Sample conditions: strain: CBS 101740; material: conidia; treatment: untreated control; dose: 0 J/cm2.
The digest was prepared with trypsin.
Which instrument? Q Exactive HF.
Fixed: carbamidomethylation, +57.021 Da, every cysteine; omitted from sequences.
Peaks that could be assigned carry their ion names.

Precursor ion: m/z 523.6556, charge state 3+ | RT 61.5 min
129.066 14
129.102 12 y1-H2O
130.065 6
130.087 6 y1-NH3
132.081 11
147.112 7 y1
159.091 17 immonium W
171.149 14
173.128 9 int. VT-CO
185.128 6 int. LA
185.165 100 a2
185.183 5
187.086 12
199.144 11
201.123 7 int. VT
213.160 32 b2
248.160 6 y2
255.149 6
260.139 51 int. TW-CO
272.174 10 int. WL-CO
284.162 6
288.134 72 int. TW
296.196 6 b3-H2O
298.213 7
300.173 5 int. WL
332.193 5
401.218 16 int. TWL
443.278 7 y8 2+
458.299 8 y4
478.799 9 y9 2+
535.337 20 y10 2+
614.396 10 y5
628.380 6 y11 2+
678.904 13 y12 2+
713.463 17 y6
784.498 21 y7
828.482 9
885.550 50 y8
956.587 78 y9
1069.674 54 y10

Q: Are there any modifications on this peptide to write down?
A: None.

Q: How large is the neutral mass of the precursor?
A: The expression (m/z − 1.00728) × 3 evaluates to 1567.945 Da.

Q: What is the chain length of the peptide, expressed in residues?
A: Its length is 14 residues.

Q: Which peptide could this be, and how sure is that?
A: IVTWLATAVRPLTK, probability 0.99

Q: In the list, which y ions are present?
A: y1, y2, y4, y5, y6, y7, y8, y9, y10, y11 and y12.

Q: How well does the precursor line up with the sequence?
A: The deviation from the calculated m/z of 523.6556 is 0.0 ppm.